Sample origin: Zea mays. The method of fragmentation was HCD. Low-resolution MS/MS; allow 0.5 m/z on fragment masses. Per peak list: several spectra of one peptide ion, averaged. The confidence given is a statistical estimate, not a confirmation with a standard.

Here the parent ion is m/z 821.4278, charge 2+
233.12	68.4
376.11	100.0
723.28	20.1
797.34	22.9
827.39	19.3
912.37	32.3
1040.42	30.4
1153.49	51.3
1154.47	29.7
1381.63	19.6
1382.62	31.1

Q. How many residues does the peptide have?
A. A total of 14 residues.

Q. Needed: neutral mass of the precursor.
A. 1640.841 Da, obtained as 2 × (m/z − 1.00728).

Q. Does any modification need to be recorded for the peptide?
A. Modifications to report: none.

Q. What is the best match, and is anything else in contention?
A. FLDILQDLHGDDLK
How sure: 99%

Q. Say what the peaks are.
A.
a2: 233.12
b3: 376.11
y7: 797.34
b7-H2O: 827.39
y8: 912.37
y9: 1040.42
y10: 1153.49
y10 isotope: 1154.47
y12: 1381.63
b12: 1382.62

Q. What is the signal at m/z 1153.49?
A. At m/z 1153.49 the ion is y10, which denotes the last 10 residues (LQDLHGDDLK), charge 1+.